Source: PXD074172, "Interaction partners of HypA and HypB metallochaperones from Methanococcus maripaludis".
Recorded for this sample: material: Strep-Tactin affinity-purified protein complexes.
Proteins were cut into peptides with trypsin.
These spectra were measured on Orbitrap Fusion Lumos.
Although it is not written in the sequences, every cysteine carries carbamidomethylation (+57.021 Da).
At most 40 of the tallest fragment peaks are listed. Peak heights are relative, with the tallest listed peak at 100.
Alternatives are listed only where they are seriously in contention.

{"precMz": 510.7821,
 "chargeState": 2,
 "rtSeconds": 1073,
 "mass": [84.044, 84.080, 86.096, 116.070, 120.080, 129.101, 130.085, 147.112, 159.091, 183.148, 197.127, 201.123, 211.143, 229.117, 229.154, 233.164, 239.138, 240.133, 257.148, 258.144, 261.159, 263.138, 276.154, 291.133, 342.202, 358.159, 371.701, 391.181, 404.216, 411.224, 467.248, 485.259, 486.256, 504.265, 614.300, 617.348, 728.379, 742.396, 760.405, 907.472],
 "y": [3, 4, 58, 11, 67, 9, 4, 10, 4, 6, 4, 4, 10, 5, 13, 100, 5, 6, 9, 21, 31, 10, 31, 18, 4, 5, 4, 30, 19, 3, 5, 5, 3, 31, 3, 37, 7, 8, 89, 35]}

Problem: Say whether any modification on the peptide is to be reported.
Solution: Yes, methylation on E3.

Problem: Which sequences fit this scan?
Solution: {"LFE[+14.0157]ILDEK": 0.90}

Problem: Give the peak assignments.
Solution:
ion	m/z
immonium E-H2O	84.044
immonium K-NH3	84.080
immonium L/I	86.096
immonium F	120.080
y1-H2O	129.101
y1-NH3	130.085
y1	147.112
int(LD-CO)	201.123
int(LD)	229.117
int(E[+14.0157]I-CO)	229.154
a2	233.164
int(E[+14.0157]I-H2O)	239.138
int(E[+14.0157]I)	257.148
y2-H2O	258.144
b2	261.159
int(FE[+14.0157]-CO)	263.138
y2	276.154
int(FE[+14.0157])	291.133
int(ILD)	342.202
int(LDE)	358.159
y6-H2O²⁺	371.701
y3	391.181
b3	404.216
int(E[+14.0157]ILD)	485.259
y4-H2O	486.256
y4	504.265
y5	617.348
y6-H2O	742.396
y6	760.405
y7	907.472

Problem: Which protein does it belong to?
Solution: Ribonucleoside-triphosphate reductase (nrdD, A0A2L1CA64), residues 495 to 502; number of other genes with the same peptide: 8.

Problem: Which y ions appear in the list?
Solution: y1, y2, y3, y4, y5, y6 and y7.

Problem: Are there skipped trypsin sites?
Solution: There are none.